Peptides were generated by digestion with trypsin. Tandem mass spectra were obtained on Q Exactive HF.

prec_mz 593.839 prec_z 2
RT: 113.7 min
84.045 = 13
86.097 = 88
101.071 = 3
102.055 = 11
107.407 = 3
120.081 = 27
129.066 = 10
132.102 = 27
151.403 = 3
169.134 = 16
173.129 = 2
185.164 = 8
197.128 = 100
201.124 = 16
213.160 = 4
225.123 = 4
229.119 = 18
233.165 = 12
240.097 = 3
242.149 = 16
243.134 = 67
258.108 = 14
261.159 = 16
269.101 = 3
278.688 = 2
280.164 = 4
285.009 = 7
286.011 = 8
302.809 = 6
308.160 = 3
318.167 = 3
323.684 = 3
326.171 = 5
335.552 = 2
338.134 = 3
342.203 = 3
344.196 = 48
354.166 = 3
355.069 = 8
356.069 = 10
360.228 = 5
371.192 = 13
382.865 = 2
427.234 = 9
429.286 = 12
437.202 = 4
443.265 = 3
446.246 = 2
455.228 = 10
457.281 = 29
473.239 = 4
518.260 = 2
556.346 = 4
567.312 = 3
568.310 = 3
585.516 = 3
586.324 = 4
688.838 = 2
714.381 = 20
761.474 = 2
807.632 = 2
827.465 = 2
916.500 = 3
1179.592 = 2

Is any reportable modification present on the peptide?
Negative.

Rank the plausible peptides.
- IQEPVFLVEI	0.99

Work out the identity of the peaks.
84.05  Imm-E-H2O
86.10  Imm-L/I
101.07  Imm-Q
102.06  Imm-E
120.08  Imm-F
132.10  y1+
225.12  b2-NH3+
242.15  b2+
243.13  y2-H2O+
308.16  internal-EPV-H2O
326.17  internal-EPV
342.20  y3-H2O+
344.20  internal-PVF
354.17  b3-NH3+
360.23  internal-VFL
371.19  b3+
457.28  internal-PVFL
473.24  internal-EPVF
556.35  internal-PVFLV
567.31  b5+
714.38  b6+
827.47  b7+

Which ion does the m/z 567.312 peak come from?
You are looking at b5+ at m/z 567.312, which corresponds to the first 5 residues (IQEPV), charge 1+.

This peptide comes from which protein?
Elongation factor 2 (EFT1, P32324), residues 724 to 733.